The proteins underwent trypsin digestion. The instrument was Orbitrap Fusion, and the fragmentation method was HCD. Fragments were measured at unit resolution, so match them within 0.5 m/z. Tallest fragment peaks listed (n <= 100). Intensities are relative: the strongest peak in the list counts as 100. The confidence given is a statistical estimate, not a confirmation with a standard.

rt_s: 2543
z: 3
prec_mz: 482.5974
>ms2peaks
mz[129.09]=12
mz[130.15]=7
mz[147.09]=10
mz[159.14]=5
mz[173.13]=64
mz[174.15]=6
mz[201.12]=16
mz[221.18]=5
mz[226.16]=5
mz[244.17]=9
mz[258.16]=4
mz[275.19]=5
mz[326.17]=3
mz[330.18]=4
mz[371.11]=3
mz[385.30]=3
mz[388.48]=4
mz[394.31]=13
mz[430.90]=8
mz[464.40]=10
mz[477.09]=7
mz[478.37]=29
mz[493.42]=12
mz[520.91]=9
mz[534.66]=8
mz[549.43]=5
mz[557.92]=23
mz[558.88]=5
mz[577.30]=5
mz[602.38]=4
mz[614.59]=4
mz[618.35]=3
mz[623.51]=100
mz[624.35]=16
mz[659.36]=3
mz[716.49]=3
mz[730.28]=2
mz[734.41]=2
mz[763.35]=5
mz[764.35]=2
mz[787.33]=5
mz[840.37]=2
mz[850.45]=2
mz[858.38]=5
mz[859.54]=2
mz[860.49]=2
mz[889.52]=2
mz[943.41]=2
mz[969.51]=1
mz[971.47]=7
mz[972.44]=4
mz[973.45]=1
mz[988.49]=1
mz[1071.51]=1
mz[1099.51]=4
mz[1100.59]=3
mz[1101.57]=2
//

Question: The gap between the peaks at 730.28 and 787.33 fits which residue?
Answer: gap=57.05; residue=glycine (G); residue mass=57.02

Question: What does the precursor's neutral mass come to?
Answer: 1444.770 Da [(m/z − 1.00728) × 3].

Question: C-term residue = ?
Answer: Lysine, i.e. K.

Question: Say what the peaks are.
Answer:
mz,ion
147.09,y1 +K
275.19,y2 +Q
659.36,y6
330.18,y6++
716.49,y7 +G
493.42,y9++ +LR
557.92,y10++ +E
623.51,y11++ +M
201.12,b2 +SL
730.28,b6
787.33,b7 +G
394.31,b7++
858.38,b8 +A
129.09,y1-H2O
258.16,y2-NH3
520.91,b10-H2O++
173.13,a2
859.54,b8 13C

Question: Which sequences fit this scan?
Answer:
1) SLMELRGAEALQK | 99%

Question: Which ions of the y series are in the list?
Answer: y1, y2, y6, y7, y9, y10 and y11.

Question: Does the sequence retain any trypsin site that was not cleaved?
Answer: Count: 1. Location: after R6.

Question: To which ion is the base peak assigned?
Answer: The identity of the m/z 623.51 peak is y11++: the last 11 residues (MELRGAEALQK), charge 2+.

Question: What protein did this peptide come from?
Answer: Calcium-transporting ATPase (Atp2b3, Q0VF55), residues 36 to 48.